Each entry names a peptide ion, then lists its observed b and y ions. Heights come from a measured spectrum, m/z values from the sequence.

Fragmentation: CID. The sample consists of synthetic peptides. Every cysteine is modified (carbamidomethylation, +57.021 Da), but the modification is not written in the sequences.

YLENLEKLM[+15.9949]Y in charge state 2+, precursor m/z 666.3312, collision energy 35
- 575.794: 1000 b9²⁺
- 699.338: 982 y5
- 1055.508: 617 y8
- 1003.546: 500 b8
- 926.465: 484 y7
- 633.324: 425 b5
- 570.296: 417 y4
- 277.155: 341 b2
- 762.367: 322 b6
- 329.117: 312 y2
- 812.422: 231 y6
- 442.201: 188 y3
- 1150.581: 170 b9
- 406.197: 164 b3
- 890.462: 160 b7
- 502.277: 143 b8²⁺
- 520.240: 136 b4
- 528.258: 76 y8²⁺
- 584.800: 65 y9²⁺
- 1168.592: 29 y9
- 445.735: 5 b7²⁺
- 463.736: 2 y7²⁺

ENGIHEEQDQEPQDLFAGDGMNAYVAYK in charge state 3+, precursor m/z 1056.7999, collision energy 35
- 930.435: 1000 y17²⁺
- 1188.535: 741 y11
- 1259.573: 634 y12
- 1309.529: 528 b11
- 1309.571: 528 y23²⁺
- 881.879: 486 b15²⁺
- 881.909: 486 y16²⁺
- 1406.582: 457 b12
- 1406.641: 457 y13
- 1016.487: 426 y9
- 990.932: 377 b17²⁺
- 1131.514: 211 y10
- 1019.443: 200 b18²⁺
- 809.342: 181 b7
- 630.290: 176 y12²⁺
- 825.337: 173 b14²⁺
- 994.957: 156 y18²⁺
- 828.425: 151 y7
- 1263.527: 142 b23²⁺
- 1180.487: 135 b10
- 1180.529: 135 y21²⁺
- 959.466: 128 y8
- 937.401: 123 b8
- 1345.059: 121 b24²⁺
- 381.213: 114 y3
- 480.236: 112 y8²⁺
- 480.282: 112 y4
- 1519.725: 110 y14
- 643.345: 108 y5
- 1170.987: 105 b21²⁺
- 714.382: 78 y6
- 1511.643: 76 b27²⁺
- 1076.956: 53 b19²⁺
- 655.268: 53 b11²⁺
- 1634.752: 52 y15
- 760.366: 45 y14²⁺
- 1762.751: 45 b15
- 1762.811: 45 y16
- 1105.467: 43 b20²⁺
- 703.795: 39 b12²⁺
- 703.824: 39 y13²⁺
- 310.176: 34 y2
- 526.718: 33 b9²⁺
- 680.300: 32 b6
- 817.880: 32 y15²⁺
- 1463.153: 27 y26²⁺
- 1859.863: 26 y17
- 566.261: 25 y10²⁺
- 1534.641: 24 b13
- 590.747: 22 b10²⁺
- 1378.101: 21 y24²⁺
- 767.824: 20 b13²⁺
- 1909.820: 19 b16
- 1245.050: 14 y22²⁺
- 1649.667: 14 b14
- 469.204: 11 b8²⁺
- 322.176: 7 y5²⁺
- 551.257: 7 b5
- 414.198: 5 b4
- 414.716: 5 y7²⁺
- 1058.986: 5 y19²⁺
- 1228.009: 4 b22²⁺
- 405.175: 3 b7²⁺
- 1988.906: 3 y18

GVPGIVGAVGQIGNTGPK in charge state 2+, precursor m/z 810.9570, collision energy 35
- 732.912: 1000 y16²⁺
- 871.463: 209 y9
- 750.451: 142 b9
- 1098.590: 128 y12
- 573.299: 84 y6
- 1197.659: 77 y13
- 970.532: 66 y10
- 1048.615: 62 b12
- 651.382: 56 b8
- 686.383: 53 y7
- 523.324: 49 b6
- 935.531: 48 b11
- 1041.569: 39 y11
- 424.255: 37 b5
- 1105.636: 33 b13
- 516.278: 29 y5
- 580.345: 22 b7
- 782.446: 20 y17²⁺
- 402.235: 18 y4
- 1320.727: 18 b15
- 301.187: 16 y3
- 1219.679: 12 b14
- 1377.749: 12 b16
- 599.333: 12 y13²⁺
- 684.386: 8 y15²⁺
- 311.171: 4 b4
- 244.166: 4 y2
- 521.288: 3 y11²⁺
- 1367.764: 3 y15
- 1474.801: 3 b17
- 1464.817: 3 y16
- 1310.743: 3 y14
- 436.235: 2 y9²⁺
- 254.150: 2 b3
- 814.442: 1 y8